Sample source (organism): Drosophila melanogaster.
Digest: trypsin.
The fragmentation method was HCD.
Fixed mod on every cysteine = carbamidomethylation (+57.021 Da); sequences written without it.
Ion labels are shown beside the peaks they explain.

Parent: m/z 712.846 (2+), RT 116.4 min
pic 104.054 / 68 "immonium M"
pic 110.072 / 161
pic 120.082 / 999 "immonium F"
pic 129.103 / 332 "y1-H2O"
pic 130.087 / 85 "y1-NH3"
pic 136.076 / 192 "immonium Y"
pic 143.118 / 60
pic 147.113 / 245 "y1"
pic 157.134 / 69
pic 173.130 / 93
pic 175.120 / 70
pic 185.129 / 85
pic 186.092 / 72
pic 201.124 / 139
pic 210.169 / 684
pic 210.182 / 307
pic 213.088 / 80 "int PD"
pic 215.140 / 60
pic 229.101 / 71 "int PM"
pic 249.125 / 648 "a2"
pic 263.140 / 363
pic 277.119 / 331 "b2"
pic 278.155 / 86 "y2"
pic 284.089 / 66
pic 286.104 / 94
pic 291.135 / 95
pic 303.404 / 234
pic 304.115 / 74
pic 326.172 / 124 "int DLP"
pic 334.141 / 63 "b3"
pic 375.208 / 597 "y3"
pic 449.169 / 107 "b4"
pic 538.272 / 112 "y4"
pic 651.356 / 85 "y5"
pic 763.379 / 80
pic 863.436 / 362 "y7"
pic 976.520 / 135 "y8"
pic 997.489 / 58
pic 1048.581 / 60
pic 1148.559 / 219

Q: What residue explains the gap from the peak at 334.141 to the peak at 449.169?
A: It works out to 115.028, which fits aspartate (D) (residue mass 115.027).

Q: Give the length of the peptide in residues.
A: Length: 12 residues.

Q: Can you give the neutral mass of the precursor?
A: Take the m/z, subtract 1.00728, multiply what remains by 2, and you get 1423.677 Da.

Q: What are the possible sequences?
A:
1. FEGDLPDLYPMK: 99%

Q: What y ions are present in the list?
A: y1, y2, y3, y4, y5, y7 and y8.

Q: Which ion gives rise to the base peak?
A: The ion at m/z 120.082 is immonium F, corresponding to the immonium ion of phenylalanine.